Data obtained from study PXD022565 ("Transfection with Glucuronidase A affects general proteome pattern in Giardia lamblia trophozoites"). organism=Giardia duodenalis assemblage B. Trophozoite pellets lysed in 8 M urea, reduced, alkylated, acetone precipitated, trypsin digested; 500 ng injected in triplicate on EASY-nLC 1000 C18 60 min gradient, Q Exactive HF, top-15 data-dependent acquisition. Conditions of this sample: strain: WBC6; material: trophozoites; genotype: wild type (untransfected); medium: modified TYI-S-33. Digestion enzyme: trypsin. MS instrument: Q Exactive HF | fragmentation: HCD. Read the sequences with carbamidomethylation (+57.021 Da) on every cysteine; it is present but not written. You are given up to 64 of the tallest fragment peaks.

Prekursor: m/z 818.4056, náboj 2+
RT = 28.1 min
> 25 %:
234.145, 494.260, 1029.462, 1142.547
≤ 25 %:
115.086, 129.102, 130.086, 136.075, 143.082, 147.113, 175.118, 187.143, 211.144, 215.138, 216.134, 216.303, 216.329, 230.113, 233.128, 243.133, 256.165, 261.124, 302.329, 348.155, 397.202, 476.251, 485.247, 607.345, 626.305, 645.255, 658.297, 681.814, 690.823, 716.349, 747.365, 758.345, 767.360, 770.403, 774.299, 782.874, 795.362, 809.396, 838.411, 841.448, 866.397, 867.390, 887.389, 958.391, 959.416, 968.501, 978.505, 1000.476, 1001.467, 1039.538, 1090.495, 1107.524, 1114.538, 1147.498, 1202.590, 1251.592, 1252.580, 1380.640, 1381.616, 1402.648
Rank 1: AAIEGSEHAYIPYSK
Match confidence: 99%
PTMs: none
Chemical formula: C74H110N18O24
Precursor error: +1.6 ppm
Bonds covered: 12 of 14
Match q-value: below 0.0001
Residues the ladder does not order: G5-E7
Fragment annotation: 147.113 (y1), 234.145 (y2), 397.202 (y3), 494.260 (y4), 607.345 (y5), 770.403 (y6), 841.448 (y7), 978.505 (y8), 1251.592 (y11), 626.305 (y11^2), 1380.640 (y12), 690.823 (y12^2), 747.365 (y13^2), 782.874 (y14^2), 143.082 (b2), 256.165 (b3), 658.297 (b7), 795.362 (b8), 866.397 (b9), 1029.462 (b10), 1142.547 (b11), 1402.648 (b13), 129.102 (y1-18), 130.086 (y1-17), 216.134 (y2-18), 476.251 (y4-18), 681.814 (y12-18^2), 115.086 (a2), 1001.467 (a10), 809.396 (precursor-18^2), 211.144 (internal IP), 215.138 (internal IE-28), 233.128 (internal PY-28), 243.133 (internal IE), 261.124 (internal PY), 348.155 (internal PYS), 485.247 (internal HAYI), 136.075 (imm Y)